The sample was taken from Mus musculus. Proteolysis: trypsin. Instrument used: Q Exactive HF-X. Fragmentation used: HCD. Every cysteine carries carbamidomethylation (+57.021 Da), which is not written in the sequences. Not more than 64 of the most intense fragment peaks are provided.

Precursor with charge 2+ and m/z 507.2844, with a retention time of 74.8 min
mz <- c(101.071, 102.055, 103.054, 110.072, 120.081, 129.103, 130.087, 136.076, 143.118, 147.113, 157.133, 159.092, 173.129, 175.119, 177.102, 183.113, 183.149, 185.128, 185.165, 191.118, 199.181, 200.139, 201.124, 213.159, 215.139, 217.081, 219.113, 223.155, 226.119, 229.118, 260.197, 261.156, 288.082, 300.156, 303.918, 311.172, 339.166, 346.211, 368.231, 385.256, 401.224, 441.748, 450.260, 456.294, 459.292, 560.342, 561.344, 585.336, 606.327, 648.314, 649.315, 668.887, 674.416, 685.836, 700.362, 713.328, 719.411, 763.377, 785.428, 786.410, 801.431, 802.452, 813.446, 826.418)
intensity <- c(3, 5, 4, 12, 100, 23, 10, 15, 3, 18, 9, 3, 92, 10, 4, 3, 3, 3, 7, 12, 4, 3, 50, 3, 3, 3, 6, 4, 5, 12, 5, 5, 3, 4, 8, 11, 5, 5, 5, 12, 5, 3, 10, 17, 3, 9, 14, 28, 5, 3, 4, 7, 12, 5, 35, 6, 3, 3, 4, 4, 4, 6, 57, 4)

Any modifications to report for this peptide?
No, nothing to report.

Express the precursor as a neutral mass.
1012.554 Da, calculated as (m/z − 1.00728) × 2.

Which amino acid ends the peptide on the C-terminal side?
Arginine, written R.

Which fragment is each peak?
175.119 (y1); 385.256 (y3); 456.294 (y4); 585.336 (y5); 700.362 (y6); 813.446 (y7); 201.124 (b2); 368.231 (y3-17); 183.113 (b2-18); 173.129 (a2); 229.118 (int(LD)); 102.055 (Imm-E)

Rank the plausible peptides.
1) SILDEAPLR (secure)